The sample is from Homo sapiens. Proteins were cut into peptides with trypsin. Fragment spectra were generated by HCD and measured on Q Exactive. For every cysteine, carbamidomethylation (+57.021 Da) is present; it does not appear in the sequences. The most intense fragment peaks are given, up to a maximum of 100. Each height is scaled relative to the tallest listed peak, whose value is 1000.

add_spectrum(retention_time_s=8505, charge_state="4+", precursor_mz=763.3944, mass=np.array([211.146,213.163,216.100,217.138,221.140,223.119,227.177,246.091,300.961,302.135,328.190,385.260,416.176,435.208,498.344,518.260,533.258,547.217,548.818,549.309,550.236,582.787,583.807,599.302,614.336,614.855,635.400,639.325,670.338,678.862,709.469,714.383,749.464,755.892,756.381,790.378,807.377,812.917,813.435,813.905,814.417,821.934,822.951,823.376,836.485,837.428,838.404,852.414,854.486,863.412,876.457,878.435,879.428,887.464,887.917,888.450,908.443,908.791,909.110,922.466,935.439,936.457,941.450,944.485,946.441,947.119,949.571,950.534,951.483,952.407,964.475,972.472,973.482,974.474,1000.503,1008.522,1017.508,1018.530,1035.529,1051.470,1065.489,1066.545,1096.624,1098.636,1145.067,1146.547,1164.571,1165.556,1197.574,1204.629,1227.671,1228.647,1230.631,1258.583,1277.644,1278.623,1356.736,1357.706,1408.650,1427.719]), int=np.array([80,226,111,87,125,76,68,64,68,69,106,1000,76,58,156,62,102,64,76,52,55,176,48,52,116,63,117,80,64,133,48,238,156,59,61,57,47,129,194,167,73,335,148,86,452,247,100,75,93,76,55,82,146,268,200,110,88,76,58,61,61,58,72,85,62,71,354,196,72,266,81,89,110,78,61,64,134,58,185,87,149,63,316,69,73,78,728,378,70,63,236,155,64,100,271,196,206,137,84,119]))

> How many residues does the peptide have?
27 residues.

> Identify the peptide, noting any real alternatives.
IVDPAHETTAELMNTAEMFLSNHIPLR (0.99)

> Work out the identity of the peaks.
IP internal = 211.146, b2 = 213.163, NT internal = 216.100, MN internal = 246.091, TAE internal = 302.135, b3 = 328.190, y3 = 385.260, y4 = 498.344, b10++ = 518.260, y9++ = 548.818, b11++ = 582.787, y10++ = 614.336, y5 = 635.400, b12++ = 639.325, y11-NH3++ = 670.338, y11++ = 678.862, y12++ = 714.383, y13-H2O++ = 755.892, y13-NH3++ = 756.381, y14-H2O++ = 812.917, y14++ = 821.934, y7 = 836.485, y22+++ = 852.414, b8 = 863.412, y15-H2O++ = 878.435, y24+++ = 908.443, y8 = 949.571, b9 = 964.475, y17++ = 1008.522, b10-H2O = 1017.508, b10 = 1035.529, b19++ = 1051.470, y9 = 1096.624, y20++ = 1145.067, b11-H2O = 1146.547, b11 = 1164.571, y10 = 1227.671, b12 = 1277.644, y11 = 1356.736, b13 = 1408.650, y12 = 1427.719